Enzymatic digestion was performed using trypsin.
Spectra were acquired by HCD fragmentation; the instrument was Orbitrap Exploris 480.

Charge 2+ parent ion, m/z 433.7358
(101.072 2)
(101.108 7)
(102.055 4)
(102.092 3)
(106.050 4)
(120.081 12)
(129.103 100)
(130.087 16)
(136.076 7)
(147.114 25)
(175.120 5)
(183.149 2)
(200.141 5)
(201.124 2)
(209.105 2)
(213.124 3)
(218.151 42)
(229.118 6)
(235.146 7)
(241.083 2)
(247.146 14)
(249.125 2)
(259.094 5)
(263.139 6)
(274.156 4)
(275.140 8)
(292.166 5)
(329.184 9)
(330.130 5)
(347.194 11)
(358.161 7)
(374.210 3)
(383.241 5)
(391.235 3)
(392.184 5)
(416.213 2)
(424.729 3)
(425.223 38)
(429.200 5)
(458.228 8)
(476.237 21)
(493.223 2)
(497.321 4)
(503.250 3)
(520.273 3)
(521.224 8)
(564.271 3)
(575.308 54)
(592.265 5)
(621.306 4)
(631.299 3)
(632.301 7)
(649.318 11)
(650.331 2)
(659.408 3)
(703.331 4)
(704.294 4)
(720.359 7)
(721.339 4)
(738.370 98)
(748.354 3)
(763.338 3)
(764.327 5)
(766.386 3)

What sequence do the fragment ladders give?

The precursor sits at m/z 433.7358 with charge 2+, so the neutral mass is 865.457 Da.

y-ion ladder, read starting at the C-terminus, from H2O plus a proton (19.018):
y1 147.114: +128.096 = K
y2 218.151: +71.037 = A
y3 347.194: +129.043 = E
y4 476.237: +129.043 = E
y5 575.308: +99.071 = V
y6 738.370: +163.062 = Y
MH+ exceeds the last y ion by 128.09, corresponding to K

Here is the b series, read from the N-terminus and starting from a proton (1.007):
b2 292.166: +291.159 = a mass that would fit K + Y
b3 391.235: +99.069 = V
b5 649.318: +258.083 = maybe E + E
b6 720.359: +71.041 = A
The last b ion falls 128.09 short of MH+ minus water, which corresponds to K

The peptide matched here is KYVEEAK; its mass is calculated as 865.455 Da.

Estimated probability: 0.99
Peak labels:
101.108: a(1)
102.055: Imm-E
129.103: y(1)-H2O
130.087: y(1)-NH3
136.076: Imm-Y
147.114: y(1)
200.141: y(2)-H2O
201.124: y(2)-NH3
218.151: y(2)
229.118: internal VE
235.146: internal YV-CO
241.083: internal EE-H2O
259.094: internal EE
263.139: internal YV
274.156: b(2)-H2O
275.140: b(2)-NH3
292.166: b(2)
329.184: y(3)-H2O
330.130: internal EEA
347.194: y(3)
358.161: internal VEE
374.210: b(3)-NH3
391.235: b(3)
392.184: internal YVE
424.729: parent-H2O++
425.223: parent-NH3++
429.200: internal VEEA
458.228: y(4)-H2O
476.237: y(4)
503.250: b(4)-NH3
521.224: internal YVEE
575.308: y(5)
632.301: b(5)-NH3
649.318: b(5)
703.331: b(6)-NH3
720.359: b(6)
721.339: y(6)-NH3
738.370: y(6)